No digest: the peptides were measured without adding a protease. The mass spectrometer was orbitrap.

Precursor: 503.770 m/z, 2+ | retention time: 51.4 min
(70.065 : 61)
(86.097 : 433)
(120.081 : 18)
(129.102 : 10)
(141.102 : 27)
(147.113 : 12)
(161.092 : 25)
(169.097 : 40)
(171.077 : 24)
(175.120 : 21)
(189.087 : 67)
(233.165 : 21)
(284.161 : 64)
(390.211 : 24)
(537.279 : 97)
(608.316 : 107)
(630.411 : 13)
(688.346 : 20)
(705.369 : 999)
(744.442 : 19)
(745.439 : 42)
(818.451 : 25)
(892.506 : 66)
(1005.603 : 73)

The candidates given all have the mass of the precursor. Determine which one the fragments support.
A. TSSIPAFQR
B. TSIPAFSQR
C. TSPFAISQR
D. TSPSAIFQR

TSIPAFSQR, listed as B.

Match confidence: confident
Fragment matches: y1 175.120; y3 390.211; y4 537.279; y5 608.316; y6 705.369; y7 818.451; b2 189.087; y6-NH3 688.346; b2-H2O 171.077; b3-H2O 284.161; a2 161.092; internal-PA-CO 141.102; internal-PA 169.097; imm(P) 70.065; imm(L/I) 86.097; imm(F) 120.081